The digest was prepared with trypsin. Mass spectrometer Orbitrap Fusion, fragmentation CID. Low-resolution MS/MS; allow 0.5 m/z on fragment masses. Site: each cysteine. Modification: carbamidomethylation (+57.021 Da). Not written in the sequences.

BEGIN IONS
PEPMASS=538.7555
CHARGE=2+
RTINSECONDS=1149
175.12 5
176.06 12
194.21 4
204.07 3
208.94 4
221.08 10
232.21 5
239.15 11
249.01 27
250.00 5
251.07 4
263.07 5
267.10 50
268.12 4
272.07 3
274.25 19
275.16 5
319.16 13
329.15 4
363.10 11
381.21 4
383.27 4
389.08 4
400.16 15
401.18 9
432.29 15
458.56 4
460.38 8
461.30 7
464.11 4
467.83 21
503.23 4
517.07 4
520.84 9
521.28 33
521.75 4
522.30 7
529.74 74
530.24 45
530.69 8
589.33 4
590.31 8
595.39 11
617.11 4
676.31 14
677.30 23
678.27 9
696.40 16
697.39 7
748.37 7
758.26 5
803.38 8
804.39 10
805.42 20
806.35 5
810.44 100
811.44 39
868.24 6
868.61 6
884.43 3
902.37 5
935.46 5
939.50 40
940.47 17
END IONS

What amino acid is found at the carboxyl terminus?
R (arginine).

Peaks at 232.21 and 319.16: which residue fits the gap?
The residue matching the gap of 86.95 is serine (S), residue mass 87.03.

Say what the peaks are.
  175.12 y(1) +R
  232.21 y(2) +G
  319.16 y(3) +S
  432.29 y(4) +L
  595.39 y(5) +Y
  696.40 y(6) +T
  810.44 y(7) +N
  939.50 y(8) +E
  267.10 b(2) +HE
  381.21 b(3) +N
  758.26 b(6) +TYL
  902.37 b(8) +SG
  249.01 b(2)-H2O
  363.10 b(3)-H2O
  884.43 b(8)-H2O
  239.15 a(2)
  529.74 parent-H2O++
  697.39 y(6) iso1
  811.44 y(7) iso1
  940.47 y(8) iso1

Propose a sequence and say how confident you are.
HENTYLSGR - high, 99%

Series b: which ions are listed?
b2, b3, b6 and b8.

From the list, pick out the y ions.
y1, y2, y3, y4, y5, y6, y7 and y8.

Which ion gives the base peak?
m/z 810.44 represents y(7), namely the last 7 residues (NTYLSGR), charge 1+.